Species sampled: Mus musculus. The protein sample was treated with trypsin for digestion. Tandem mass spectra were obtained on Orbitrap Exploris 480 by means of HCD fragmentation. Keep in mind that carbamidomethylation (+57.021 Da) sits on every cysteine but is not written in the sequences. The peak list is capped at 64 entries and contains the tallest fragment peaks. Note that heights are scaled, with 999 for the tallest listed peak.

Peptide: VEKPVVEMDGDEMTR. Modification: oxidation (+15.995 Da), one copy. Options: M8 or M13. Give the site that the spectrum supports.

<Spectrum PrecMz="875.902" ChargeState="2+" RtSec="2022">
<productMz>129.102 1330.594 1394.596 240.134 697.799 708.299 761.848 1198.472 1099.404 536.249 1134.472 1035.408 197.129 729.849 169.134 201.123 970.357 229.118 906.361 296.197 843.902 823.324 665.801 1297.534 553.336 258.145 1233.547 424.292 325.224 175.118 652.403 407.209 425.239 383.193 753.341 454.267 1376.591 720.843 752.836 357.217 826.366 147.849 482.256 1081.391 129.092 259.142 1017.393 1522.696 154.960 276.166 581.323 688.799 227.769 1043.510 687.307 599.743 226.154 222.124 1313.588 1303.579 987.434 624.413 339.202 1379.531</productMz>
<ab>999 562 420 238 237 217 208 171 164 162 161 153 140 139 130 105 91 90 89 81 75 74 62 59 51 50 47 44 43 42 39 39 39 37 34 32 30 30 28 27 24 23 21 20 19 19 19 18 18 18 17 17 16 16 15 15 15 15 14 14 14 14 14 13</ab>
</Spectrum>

The modification is assigned to M8: VEKPVVEM[Oxidation]DGDEMTR. For y4 at 536.249, y6 at 708.299 and y7 at 823.324, M8 gives a match and placement on M13 gives none.

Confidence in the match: confident, 99%
Labelled peaks: 169.134 int. PV-CO | 175.118 y1 | 197.129 int. PV | 201.123 a2 | 226.154 int. KP | 229.118 b2 | 240.134 int. EK-H2O | 258.145 int. EK | 259.142 y2-NH3 | 276.166 y2 | 296.197 int. PVV | 325.224 int. KPV | 339.202 b3-H2O | 357.217 b3 | 407.209 y3 | 424.292 int. KPVV | 425.239 int. PVVE | 454.267 b4 | 536.249 y4 | 553.336 b5 | 599.743 y10²⁺ | 652.403 b6 | 665.801 y12-CH4SO²⁺ | 687.307 int. PVVEM[Oxidation]D | 688.799 y12-H2O²⁺ | 697.799 y12²⁺ | 708.299 y6 | 729.849 y13-CH4SO²⁺ | 752.836 y13-H2O²⁺ | 753.341 y13-NH3²⁺ | 761.848 y13²⁺ | 823.324 y7 | 826.366 y14²⁺ | 843.902 precursor-CH4SO²⁺ | 906.361 y8-CH4SO | 970.357 y8 | 1035.408 y9-CH4SO | 1043.510 b9 | 1081.391 y9-H2O | 1099.404 y9 | 1134.472 y10-CH4SO | 1198.472 y10 | 1233.547 y11-CH4SO | 1297.534 y11 | 1330.594 y12-CH4SO | 1376.591 y12-H2O | 1394.596 y12 | 1522.696 y13